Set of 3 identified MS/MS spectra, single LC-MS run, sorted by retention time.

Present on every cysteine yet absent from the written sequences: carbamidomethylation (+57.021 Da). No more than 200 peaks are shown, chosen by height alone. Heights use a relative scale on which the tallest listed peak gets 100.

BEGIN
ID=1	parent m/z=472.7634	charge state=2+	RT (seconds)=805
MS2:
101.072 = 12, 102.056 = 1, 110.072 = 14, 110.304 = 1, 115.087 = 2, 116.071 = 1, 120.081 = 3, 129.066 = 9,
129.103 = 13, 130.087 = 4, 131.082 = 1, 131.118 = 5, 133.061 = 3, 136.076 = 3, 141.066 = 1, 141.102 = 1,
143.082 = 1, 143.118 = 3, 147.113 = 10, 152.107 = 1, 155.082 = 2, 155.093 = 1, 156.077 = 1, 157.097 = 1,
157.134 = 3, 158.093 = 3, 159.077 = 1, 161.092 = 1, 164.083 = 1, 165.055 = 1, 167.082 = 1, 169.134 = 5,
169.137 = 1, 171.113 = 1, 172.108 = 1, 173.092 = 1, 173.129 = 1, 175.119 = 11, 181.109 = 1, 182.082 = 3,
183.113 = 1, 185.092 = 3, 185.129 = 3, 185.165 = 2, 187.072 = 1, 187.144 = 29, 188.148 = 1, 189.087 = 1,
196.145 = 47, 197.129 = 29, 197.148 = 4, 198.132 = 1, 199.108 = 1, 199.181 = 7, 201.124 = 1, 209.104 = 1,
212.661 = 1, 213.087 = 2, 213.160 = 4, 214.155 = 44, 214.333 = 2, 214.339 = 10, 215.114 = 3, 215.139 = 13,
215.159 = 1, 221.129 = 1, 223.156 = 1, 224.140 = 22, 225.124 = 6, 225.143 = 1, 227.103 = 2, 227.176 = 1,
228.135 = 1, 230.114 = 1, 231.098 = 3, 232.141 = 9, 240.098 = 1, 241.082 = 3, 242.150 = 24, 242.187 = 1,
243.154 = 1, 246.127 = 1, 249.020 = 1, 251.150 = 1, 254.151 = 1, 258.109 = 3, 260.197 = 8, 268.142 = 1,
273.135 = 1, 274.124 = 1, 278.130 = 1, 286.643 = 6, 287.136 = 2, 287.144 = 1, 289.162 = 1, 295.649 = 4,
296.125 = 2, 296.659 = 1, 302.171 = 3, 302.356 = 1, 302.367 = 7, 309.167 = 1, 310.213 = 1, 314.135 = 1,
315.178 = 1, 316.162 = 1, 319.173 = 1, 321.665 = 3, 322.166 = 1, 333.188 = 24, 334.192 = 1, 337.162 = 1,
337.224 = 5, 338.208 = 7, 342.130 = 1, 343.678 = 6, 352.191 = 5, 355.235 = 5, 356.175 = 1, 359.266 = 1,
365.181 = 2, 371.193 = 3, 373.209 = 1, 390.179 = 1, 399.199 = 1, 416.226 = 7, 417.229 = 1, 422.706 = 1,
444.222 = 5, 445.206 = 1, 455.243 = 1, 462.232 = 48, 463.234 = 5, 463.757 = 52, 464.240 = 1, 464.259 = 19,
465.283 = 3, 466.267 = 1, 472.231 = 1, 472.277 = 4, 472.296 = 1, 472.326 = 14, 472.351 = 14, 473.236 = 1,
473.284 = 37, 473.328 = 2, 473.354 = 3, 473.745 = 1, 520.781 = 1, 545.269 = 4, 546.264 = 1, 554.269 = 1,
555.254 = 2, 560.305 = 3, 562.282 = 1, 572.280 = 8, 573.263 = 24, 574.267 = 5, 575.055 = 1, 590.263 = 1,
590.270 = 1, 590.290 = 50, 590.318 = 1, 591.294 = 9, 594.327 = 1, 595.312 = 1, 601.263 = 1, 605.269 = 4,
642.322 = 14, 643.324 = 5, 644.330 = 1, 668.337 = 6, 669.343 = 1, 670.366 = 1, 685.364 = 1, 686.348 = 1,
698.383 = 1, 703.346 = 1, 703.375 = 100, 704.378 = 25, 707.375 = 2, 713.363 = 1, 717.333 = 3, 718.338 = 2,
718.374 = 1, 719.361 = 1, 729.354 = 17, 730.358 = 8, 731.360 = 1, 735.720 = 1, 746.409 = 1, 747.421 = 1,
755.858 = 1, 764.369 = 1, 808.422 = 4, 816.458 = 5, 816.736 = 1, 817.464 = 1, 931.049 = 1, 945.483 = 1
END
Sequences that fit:
1. QILQETGR (99%)
Monoisotopic mass: 943.5087 Da
Precursor mass error: +3.8 ppm
Share of listed intensity explained: 55%
Stretches of unproven order: none
Marked peaks:
a1+	101.072
imm. E	102.056
TG-CO internal	131.082
TG-H2O internal	141.066
y1-NH3+	158.093
TG internal	159.077
y1+	175.119
IL-CO internal	199.181
ET-H2O internal	213.087
a2+	214.155
y2-NH3+	215.114
b2-H2O+	224.140
b2-NH3+	225.124
b2-H2O+ isotope	225.143
IL internal	227.176
QE-CO internal	230.114
ET internal	231.098
y2+	232.141
QE-H2O internal	240.098
b2+	242.150
b2+ isotope	243.154
QE internal	258.109
y5-H2O++	286.643
y5-NH3++	287.136
y5-H2O++ isotope	287.144
y5++	295.649
y3-H2O+	315.178
y3-NH3+	316.162
y3+	333.188
y3+ isotope	334.192
b3-H2O+	337.224
b3-NH3+	338.208
y6-NH3++	343.678
y6++	352.191
b3+	355.235
LQE internal	371.193
y4-H2O+	444.222
y4-NH3+	445.206
y4+	462.232
y4+ isotope	463.234
precursor-H2O++	463.757
y4+ 2nd isotope	464.240
precursor-H2O++ isotope	464.259
b4-H2O+	465.283
b4-NH3+	466.267
y5-H2O+	572.280
y5-NH3+	573.263
y5-NH3+ isotope	574.267
y5+	590.290
y5+ isotope	591.294
b5-H2O+	594.327
b5-NH3+	595.312
y6-H2O+	685.364
y6-NH3+	686.348
y6+	703.375
y6+ isotope	704.378
y7+	816.458
y7+ isotope	817.464

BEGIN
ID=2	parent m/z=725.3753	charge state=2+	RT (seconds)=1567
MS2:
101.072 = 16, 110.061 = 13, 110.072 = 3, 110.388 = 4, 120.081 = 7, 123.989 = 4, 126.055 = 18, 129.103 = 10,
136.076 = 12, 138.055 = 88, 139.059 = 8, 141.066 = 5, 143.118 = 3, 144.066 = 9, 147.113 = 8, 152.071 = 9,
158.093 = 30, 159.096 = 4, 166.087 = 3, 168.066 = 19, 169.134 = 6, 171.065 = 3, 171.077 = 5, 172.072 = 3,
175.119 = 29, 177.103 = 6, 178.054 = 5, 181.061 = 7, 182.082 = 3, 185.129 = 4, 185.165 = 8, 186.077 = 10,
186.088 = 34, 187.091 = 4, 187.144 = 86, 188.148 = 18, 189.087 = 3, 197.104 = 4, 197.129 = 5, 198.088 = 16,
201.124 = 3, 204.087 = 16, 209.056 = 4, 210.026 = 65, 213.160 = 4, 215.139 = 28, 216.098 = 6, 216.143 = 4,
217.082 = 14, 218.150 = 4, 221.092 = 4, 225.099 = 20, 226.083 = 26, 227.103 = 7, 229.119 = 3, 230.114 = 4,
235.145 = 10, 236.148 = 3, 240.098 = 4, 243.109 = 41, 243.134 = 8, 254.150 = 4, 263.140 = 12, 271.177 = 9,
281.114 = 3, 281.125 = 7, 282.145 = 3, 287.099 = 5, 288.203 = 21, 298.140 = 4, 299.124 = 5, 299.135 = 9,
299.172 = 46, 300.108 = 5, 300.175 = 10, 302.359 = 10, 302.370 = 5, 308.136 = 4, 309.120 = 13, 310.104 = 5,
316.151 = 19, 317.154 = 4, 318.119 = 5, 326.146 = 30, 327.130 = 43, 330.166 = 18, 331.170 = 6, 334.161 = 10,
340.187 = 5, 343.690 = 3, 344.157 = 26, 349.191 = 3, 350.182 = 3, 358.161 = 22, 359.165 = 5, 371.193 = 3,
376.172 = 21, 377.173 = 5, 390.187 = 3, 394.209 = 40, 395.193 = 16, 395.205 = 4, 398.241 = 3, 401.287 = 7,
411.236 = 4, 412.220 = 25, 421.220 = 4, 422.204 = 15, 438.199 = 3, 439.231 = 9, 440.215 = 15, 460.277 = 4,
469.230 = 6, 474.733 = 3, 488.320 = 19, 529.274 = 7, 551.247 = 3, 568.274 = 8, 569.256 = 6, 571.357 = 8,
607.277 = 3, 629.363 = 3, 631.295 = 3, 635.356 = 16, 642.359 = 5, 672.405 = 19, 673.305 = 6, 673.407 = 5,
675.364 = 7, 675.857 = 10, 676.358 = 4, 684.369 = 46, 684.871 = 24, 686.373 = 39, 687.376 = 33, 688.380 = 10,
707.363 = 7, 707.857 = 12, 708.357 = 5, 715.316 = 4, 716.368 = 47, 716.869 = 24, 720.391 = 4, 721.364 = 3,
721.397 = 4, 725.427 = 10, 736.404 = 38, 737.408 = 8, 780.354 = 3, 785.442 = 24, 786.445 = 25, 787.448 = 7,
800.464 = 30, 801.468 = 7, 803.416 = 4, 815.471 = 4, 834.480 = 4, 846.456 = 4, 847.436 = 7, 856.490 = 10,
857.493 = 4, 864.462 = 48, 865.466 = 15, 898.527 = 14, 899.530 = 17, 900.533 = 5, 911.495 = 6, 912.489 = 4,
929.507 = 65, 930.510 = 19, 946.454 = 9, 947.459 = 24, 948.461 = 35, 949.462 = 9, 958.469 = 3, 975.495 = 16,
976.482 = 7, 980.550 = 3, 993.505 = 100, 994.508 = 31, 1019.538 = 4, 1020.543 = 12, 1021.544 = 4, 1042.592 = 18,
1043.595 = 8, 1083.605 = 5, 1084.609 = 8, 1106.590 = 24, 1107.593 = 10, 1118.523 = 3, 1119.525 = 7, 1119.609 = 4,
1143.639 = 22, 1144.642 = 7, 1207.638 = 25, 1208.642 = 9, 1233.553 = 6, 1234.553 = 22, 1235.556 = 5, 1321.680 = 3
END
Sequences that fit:
1. QNTIEQTM(+15.99)SILR (99%)
Monoisotopic mass: 1448.7293 Da
Precursor mass error: +4.6 ppm
Share of listed intensity explained: 38%
Taxon: Legionella pneumophila
Stretches of unproven order: none
Marked peaks:
a1+	101.072
y1-NH3+	158.093
y1-NH3+ isotope	159.096
y1+	175.119
b2-H2O+	225.099
b2-NH3+	226.083
b2+	243.109
y2-NH3+	271.177
y2+	288.203
b3-H2O+	326.146
b3-NH3+	327.130
b3+	344.157
IEQ internal	371.193
y3+	401.287
b4-H2O+	439.231
b4-NH3+	440.215
y4+	488.320
b5-H2O+	568.274
b5-NH3+	569.256
y5-CH4SO+	571.357
y5+	635.356
y6-CH4SO+	672.405
y6-CH4SO+ isotope	673.407
precursor-H2O++	716.368
precursor-H2O++ isotope	716.869
y6+	736.404
y6+ isotope	737.408
y7-CH4SO+	800.464
y7-CH4SO+ isotope	801.468
y7-H2O+	846.456
y7-NH3+	847.436
y7+	864.462
y7+ isotope	865.466
y8-CH4SO+	929.507
y8-CH4SO+ isotope	930.510
y8-H2O+	975.495
y8-NH3+	976.482
y8+	993.505
y8+ isotope	994.508
y9-CH4SO+	1042.592
y9-CH4SO+ isotope	1043.595
y9+	1106.590
y9+ isotope	1107.593
y10-CH4SO+	1143.639
y10-CH4SO+ isotope	1144.642
y10+	1207.638
y10+ isotope	1208.642
y11+	1321.680

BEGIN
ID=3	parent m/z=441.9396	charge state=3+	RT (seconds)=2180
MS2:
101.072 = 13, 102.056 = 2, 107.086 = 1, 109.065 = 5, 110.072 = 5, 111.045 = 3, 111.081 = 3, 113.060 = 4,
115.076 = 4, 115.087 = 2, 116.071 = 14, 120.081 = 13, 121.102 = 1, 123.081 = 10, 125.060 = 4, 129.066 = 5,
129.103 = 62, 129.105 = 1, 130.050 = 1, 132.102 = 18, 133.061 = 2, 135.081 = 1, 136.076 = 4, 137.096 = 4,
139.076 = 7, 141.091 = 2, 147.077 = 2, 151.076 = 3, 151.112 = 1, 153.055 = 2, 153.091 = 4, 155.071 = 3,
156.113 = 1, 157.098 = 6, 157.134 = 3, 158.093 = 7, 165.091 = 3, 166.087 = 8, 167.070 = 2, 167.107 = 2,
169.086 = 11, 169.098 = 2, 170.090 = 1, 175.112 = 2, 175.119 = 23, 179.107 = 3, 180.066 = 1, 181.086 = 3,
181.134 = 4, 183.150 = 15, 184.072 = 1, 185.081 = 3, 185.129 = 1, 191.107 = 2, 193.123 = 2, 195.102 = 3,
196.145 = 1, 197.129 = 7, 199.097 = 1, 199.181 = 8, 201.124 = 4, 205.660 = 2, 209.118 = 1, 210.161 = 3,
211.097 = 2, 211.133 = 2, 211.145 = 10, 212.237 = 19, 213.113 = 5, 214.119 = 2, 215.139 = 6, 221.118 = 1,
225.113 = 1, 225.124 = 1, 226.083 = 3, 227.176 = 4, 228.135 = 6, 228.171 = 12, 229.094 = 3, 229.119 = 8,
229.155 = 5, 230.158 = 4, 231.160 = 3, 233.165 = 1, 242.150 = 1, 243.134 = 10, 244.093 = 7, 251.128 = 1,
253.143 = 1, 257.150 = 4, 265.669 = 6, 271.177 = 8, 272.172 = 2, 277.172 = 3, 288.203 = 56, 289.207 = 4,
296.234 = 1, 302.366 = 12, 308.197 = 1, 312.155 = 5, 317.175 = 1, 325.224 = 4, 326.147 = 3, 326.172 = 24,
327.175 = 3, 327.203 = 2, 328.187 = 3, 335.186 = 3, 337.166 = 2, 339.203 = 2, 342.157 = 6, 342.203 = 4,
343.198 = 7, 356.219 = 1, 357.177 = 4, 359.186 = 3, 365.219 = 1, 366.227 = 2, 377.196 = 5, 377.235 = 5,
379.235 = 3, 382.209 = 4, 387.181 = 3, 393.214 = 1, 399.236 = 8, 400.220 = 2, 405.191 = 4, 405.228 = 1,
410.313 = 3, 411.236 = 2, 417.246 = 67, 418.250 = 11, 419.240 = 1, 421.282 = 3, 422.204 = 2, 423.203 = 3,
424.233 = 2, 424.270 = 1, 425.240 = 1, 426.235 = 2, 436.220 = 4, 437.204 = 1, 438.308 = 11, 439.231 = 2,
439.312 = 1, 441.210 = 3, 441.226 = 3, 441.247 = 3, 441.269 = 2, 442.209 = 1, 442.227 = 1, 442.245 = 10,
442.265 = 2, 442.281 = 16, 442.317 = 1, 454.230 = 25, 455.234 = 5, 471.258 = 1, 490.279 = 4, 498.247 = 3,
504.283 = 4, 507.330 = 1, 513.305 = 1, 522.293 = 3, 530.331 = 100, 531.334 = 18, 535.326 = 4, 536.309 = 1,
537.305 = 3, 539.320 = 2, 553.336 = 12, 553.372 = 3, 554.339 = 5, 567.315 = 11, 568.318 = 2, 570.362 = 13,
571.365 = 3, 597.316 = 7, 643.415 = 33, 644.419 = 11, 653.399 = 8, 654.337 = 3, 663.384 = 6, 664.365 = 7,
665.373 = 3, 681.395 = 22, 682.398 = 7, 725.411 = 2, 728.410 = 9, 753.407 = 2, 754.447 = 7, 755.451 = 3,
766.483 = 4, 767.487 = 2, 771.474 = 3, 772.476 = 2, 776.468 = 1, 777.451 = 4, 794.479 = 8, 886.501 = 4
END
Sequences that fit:
1. KVPLDQLIELR (99%)
Monoisotopic mass: 1322.7922 Da
Precursor mass error: +3.6 ppm
Share of listed intensity explained: 55%
Taxon: Legionella pneumophila
Stretches of unproven order: K1-V2
Marked peaks:
imm. Q	101.072
imm. E	102.056
y1-NH3+	158.093
y1+	175.119
VP internal	197.129
LI-CO internal	199.181
LD-CO internal	201.124
b2-H2O+	210.161
b2-NH3+	211.145
IE-CO internal	215.139
IE-H2O internal	225.124
LI internal	227.176
b2+	228.171
LD internal	229.119
QL internal	242.150
IE internal	243.134
DQ internal	244.093
y4++	265.669
y2-NH3+	271.177
b5++	277.172
y2+	288.203
y2+ isotope	289.207
b3-NH3+	308.197
b3+	325.224
PLD internal	326.172
PLD internal isotope	327.175
LIE internal	356.219
LDQ internal	357.177
y6-H2O++	377.235
y3-H2O+	399.236
y3-NH3+	400.220
a4+	410.313
y3+	417.246
y3+ isotope	418.250
b4-NH3+	421.282
VPLD internal	425.240
b4+	438.308
b4+ isotope	439.312
PLDQ internal	454.230
PLDQ internal isotope	455.234
y4-NH3+	513.305
y4+	530.331
y4+ isotope	531.334
b5-H2O+	535.326
b5-NH3+	536.309
b5+	553.336
b5+ isotope	554.339
PLDQL internal	567.315
PLDQL internal isotope	568.318
y5+	643.415
y5+ isotope	644.419
a6+	653.399
b6-H2O+	663.384
b6-NH3+	664.365
b6-NH3+ isotope	665.373
b6+	681.395
b6+ isotope	682.398
y6-NH3+	754.447
y6-NH3+ isotope	755.451
a7+	766.483
a7+ isotope	767.487
y6+	771.474
y6+ isotope	772.476
b7-H2O+	776.468
b7-NH3+	777.451
b7+	794.479
y7+	886.501

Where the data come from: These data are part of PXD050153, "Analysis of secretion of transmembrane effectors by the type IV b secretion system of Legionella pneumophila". Organism(s): Legionella pneumophila. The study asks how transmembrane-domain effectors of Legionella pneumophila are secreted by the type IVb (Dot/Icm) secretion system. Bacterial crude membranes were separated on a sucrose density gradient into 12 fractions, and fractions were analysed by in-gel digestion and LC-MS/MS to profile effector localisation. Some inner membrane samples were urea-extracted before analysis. Proteins were digested with trypsin. Instrument: Q Exactive (fragmentation by HCD).